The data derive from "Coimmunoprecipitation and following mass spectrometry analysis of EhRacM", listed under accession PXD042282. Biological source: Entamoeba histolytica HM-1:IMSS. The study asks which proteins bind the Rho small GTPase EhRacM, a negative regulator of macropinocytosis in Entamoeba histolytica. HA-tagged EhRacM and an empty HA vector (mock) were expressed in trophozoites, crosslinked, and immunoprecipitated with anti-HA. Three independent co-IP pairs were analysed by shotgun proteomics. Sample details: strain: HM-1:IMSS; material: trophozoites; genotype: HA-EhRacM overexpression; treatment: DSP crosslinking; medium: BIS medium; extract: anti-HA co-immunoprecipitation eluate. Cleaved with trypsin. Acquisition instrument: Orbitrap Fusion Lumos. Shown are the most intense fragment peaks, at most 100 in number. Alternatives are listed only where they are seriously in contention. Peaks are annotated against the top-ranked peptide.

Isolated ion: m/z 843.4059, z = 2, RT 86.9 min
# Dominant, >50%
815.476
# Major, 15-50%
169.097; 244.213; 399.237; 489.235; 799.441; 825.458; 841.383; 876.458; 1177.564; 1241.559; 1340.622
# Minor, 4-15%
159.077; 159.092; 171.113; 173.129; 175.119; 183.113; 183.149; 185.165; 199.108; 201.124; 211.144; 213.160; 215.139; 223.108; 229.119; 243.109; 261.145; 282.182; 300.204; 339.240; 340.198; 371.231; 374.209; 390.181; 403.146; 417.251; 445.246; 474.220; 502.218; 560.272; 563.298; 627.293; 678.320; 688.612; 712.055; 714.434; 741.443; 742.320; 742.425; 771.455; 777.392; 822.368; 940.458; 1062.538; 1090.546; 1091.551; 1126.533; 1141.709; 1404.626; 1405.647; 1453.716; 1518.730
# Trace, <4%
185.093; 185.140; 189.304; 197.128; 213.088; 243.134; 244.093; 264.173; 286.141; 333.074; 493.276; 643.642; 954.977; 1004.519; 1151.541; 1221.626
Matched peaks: 175.119 y1 +R, 627.293 y5, 742.320 y6 +D, 841.383 y7 +V, 940.458 y8 +V, 1126.533 y9 +W, 1241.559 y10 +D, 1404.626 y11 +Y, 169.097 b2 +AP, 282.182 b3 +L, 445.246 b4 +Y, 560.272 b5 +D, 563.298 y5-CH4SO, 678.320 y6-CH4SO, 777.392 y7-CH4SO, 876.458 y8-CH4SO, 1062.538 y9-CH4SO, 1177.564 y10-CH4SO, 1340.622 y11-CH4SO, 1453.716 y12-CH4SO, 264.173 b3-H2O, 417.251 a4, 374.209 internal PLY, 489.235 internal PLYD, 159.092 imm W
Ranking:
  APLYDWVVDTFGM[Oxidation]R	99%
Formula: C78H112N18O22S
Cleavages seen: 9 of 13
Organism: Entamoeba histolytica
Neutral mass: 1684.797 Da
Stretches of unproven order: A1-P2, T10-M13